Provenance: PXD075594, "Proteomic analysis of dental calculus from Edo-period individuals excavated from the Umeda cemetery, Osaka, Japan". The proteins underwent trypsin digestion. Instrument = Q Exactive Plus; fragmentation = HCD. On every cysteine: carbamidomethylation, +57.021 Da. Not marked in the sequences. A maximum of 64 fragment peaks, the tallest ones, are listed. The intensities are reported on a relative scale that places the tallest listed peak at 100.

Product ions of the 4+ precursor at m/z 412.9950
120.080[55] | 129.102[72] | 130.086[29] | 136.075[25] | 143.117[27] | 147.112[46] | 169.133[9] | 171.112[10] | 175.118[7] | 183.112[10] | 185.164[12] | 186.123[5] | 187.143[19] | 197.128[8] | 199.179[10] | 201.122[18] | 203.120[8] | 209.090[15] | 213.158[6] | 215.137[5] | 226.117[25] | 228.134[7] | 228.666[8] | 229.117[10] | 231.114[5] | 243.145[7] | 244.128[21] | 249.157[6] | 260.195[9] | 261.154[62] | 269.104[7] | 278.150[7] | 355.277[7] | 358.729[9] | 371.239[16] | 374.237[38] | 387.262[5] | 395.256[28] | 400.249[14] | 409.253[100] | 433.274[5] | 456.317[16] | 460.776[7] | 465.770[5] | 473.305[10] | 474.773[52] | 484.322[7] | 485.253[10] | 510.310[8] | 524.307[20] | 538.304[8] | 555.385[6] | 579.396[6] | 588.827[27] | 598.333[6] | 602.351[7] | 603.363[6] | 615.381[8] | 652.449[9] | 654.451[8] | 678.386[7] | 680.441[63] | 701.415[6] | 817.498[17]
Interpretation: TIRIPVHMVEVINK
Conf.: confident, 99%
Modifications: none; Theoretical neutral mass: 1647.9494 Da; Precursor mass error: +0.9 ppm; Bonds covered: 11 of 13; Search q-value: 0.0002; Order not shown by the fragments: T1-I2, P5-V6
Peak assignments:
120.080[55] <unknown> | 129.102[72] <y1-H2O> | 130.086[29] <y1-NH3> | 136.075[25] <unknown> | 143.117[27] <unknown> | 147.112[46] <y1> | 169.133[9] <unknown> | 171.112[10] <unknown> | 175.118[7] <unknown> | 183.112[10] <unknown> | 185.164[12] <int. VI-CO> | 186.123[5] <b3^2> | 187.143[19] <a2> | 197.128[8] <b2-H2O> | 199.179[10] <unknown> | 201.122[18] <int. VE-CO> | 203.120[8] <int. MV-CO> | 209.090[15] <unknown> | 213.158[6] <int. VI> | 215.137[5] <b2> | 226.117[25] <unknown> | 228.134[7] <int. IN> | 228.666[8] <unknown> | 229.117[10] <int. VE> | 231.114[5] <int. MV> | 243.145[7] <y2-H2O> | 244.128[21] <y2-NH3> | 249.157[6] <unknown> | 260.195[9] <unknown> | 261.154[62] <y2> | 269.104[7] <int. HM> | 278.150[7] <unknown> | 355.277[7] <unknown> | 358.729[9] <unknown> | 371.239[16] <b3> | 374.237[38] <y3> | 387.262[5] <unknown> | 395.256[28] <unknown> | 400.249[14] <b7-H2O^2> | 409.253[100] <b7^2> | 433.274[5] <unknown> | 456.317[16] <unknown> | 460.776[7] <unknown> | 465.770[5] <b8-H2O^2> | 473.305[10] <y4> | 474.773[52] <b8^2> | 484.322[7] <b4> | 485.253[10] <unknown> | 510.310[8] <unknown> | 524.307[20] <b9^2> | 538.304[8] <unknown> | 555.385[6] <unknown> | 579.396[6] <unknown> | 588.827[27] <b10^2> | 598.333[6] <unknown> | 602.351[7] <y5> | 603.363[6] <unknown> | 615.381[8] <unknown> | 652.449[9] <a6> | 654.451[8] <unknown> | 678.386[7] <unknown> | 680.441[63] <b6> | 701.415[6] <y6> | 817.498[17] <b7>